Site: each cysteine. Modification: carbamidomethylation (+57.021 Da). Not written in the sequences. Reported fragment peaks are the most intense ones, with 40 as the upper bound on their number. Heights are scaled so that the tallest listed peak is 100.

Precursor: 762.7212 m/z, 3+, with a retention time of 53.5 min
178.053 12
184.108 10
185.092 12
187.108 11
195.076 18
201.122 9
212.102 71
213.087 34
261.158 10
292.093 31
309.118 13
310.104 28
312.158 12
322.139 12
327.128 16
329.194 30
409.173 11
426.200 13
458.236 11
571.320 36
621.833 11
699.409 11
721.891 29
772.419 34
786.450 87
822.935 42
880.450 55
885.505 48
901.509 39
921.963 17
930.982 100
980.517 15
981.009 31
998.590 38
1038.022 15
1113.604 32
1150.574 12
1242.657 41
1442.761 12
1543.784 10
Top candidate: NPDVTDTTSLEDLVSKLEGPR
Match probability: 99%
Modified residues: none
Formula: C96H160N26O38
Calculated monoisotopic mass: 2285.1387 Da
Cleavages seen: 16 of 20
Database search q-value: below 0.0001
Residues whose order the peaks leave open: N1-P2, S9-L10, G19-R21
Explained peaks: 329.194 y3, 458.236 y4, 571.320 y5, 699.409 y6, 786.450 y7, 885.505 y8, 998.590 y9, 1113.604 y10, 1242.657 y11, 621.833 y11²⁺, 1442.761 y13, 721.891 y13²⁺, 772.419 y14²⁺, 822.935 y15²⁺, 880.450 y16²⁺, 930.982 y17²⁺, 980.517 y18²⁺, 1038.022 y19²⁺, 212.102 b2, 327.128 b3, 426.200 b4, 921.963 y17-H2O²⁺, 195.076 b2-NH3, 309.118 b3-H2O, 310.104 b3-NH3, 409.173 b4-NH3, 184.108 a2, 185.092 int. PD-CO, 187.108 int. VS, 201.122 int. VT, 213.087 int. PD

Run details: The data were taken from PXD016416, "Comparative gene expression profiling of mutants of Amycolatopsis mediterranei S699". The sample material stems from Amycolatopsis mediterranei S699. Conditions of this sample: material: cells. The peptides come from proteins digested with trypsin. Instrument of acquisition: Q Exactive.